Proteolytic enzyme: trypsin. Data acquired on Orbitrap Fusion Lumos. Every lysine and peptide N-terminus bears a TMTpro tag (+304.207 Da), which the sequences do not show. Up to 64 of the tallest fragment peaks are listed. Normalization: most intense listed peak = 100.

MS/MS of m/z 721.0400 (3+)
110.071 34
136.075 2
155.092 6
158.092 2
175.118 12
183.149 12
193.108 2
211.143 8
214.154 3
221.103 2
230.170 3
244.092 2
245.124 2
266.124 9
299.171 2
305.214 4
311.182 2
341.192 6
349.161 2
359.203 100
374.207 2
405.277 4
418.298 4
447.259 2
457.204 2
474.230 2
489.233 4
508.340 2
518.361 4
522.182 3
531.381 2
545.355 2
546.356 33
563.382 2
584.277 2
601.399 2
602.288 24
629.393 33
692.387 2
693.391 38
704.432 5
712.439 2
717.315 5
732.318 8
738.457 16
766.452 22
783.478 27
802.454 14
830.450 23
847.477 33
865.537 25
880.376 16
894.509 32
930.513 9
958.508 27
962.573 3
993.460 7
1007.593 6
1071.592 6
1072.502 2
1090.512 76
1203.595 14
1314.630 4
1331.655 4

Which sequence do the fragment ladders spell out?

Precursor: m/z 721.0400; charge: 3+; neutral mass: 2160.098 Da.

We read the y series from the C-terminus, starting from water plus a proton (19.018):
y1 175.118: +156.100 = R
y3 359.203: +184.085 = perhaps P + S (order unknown)
y4 474.230: +115.027 = D
y5 602.288: +128.058 = Q
y6 717.315: +115.027 = D
y7 880.376: +163.061 = Y
y8 993.460: +113.084 = L/I
y9 1090.512: +97.052 = P
y10 1203.595: +113.083 = L/I
y11 1331.655: +128.060 = Q
What is left from the last y ion to MH+: 829.45 = a gap of unknown composition

b series | from N-terminus | start H+ (1.007):
b2 546.356: +545.349 = perhaps L/I + Q, after taking off the terminal +304.21 (order unknown)
b3 693.391: +147.035 = M(+15.99)
b4 830.450: +137.059 = H
b5 958.508: +128.058 = Q
b6 1071.592: +113.084 = L/I

The steps fix (545.349 Da)M[+15.9949]HQLPLYDQD(184.085 Da)R, where a mass stands for residues that they leave open. Any L could be I.

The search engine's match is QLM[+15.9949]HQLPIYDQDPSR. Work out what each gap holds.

545.349: [+304.2071]-QL, 545.350 by calculation
184.085: PS, 184.085 by calculation
Its calculated mass is 2160.096 Da, and the precursor gives 2160.098.

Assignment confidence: probable, 95%
Next best: LQM[+15.9949]HQLPIYDQDPSR, unlikely, 5%
Ion assignments (first sequence):
- 175.118: y1 +R
- 359.203: y3 +PS
- 474.230: y4 +D
- 602.288: y5 +Q
- 717.315: y6 +D
- 880.376: y7 +Y
- 993.460: y8 +I
- 1090.512: y9 +P
- 1203.595: y10 +L
- 1331.655: y11 +Q
- 546.356: b2 +QL
- 693.391: b3 +M[+15.9949]
- 830.450: b4 +H
- 958.508: b5 +Q
- 1071.592: b6 +L
- 158.092: y1-NH3
- 245.124: y2-NH3
- 341.192: y3-H2O
- 457.204: y4-NH3
- 584.277: y5-H2O
- 1072.502: y9-H2O
- 1314.630: y11-NH3
- 629.393: b3-CH4SO
- 766.452: b4-CH4SO
- 894.509: b5-CH4SO
- 1007.593: b6-CH4SO
- 405.277: a1
- 518.361: a2
- 802.454: a4
- 930.513: a5
- 183.149: internal LP-CO
- 211.143: internal LP
- 244.092: internal DQ
- 266.124: internal HQ
- 374.207: internal PIY
- 489.233: internal PIYD
- 522.182: internal YDQD
- 732.318: internal PIYDQD
- 110.071: H immonium
- 136.075: Y immonium
- 305.214: intact tag